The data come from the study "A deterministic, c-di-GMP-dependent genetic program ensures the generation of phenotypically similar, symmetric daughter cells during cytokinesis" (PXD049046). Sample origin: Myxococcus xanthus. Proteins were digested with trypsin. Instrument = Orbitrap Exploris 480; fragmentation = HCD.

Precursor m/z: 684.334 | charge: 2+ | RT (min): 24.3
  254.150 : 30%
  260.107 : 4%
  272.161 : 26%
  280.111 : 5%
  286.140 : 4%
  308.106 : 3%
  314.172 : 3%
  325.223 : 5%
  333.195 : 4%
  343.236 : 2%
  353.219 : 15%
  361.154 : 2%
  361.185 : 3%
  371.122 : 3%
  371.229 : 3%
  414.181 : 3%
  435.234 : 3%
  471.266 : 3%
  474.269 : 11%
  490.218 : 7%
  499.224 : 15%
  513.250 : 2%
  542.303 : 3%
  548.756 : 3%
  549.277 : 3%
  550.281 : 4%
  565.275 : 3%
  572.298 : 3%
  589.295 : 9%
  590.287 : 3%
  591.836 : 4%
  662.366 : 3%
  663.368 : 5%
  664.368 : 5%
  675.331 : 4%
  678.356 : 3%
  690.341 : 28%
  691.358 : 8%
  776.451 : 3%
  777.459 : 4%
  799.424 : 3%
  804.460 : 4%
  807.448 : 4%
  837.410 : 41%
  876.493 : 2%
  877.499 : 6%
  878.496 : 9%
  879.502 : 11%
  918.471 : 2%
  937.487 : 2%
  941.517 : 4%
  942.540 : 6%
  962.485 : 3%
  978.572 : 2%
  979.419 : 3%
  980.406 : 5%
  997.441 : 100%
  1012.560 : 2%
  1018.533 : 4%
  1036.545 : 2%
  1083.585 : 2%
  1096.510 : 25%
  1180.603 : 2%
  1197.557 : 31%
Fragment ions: 361.185 (y3 +EGR), 474.269 (y4 +L), 589.295 (y5 +D), 690.341 (y6 +T), 837.410 (y7 +F), 997.441 (y8 +C[Carbamidomethyl]), 499.224 (y8++), 1096.510 (y9 +V), 548.756 (y9++), 1197.557 (y10 +T), 272.161 (b3 +AVT), 371.229 (b4 +V), 980.406 (y8-NH3), 490.218 (y8-H2O++), 254.150 (b3-H2O), 353.219 (b4-H2O), 513.250 (b5-H2O), 343.236 (a4), 675.331 (precursor-H2O++), 260.107 (internal-VC[Carbamidomethyl]), 280.111 (internal-C[Carbamidomethyl]F-CO), 308.106 (internal-C[Carbamidomethyl]F), 361.154 (internal-TVC[Carbamidomethyl])
Best candidate: AVTVC[Carbamidomethyl]FTDLEGR
ID confidence: confident, 99%
Mods: carbamidomethylation on C5
Formula: C58H94N16O20S
Share of listed intensity explained: 71%
Bond coverage: 8 of 11
Observed mass: 1366.653 Da
Probable co-eluting peptide: ADVAAHITGTVWK (2+, m/z 684.87): 286.140 (b3), 333.195 (y2), 565.275 (b6), 678.356 (b7), 804.460 (y7), 941.517 (y8), 1012.560 (y9), 1036.545 (b11)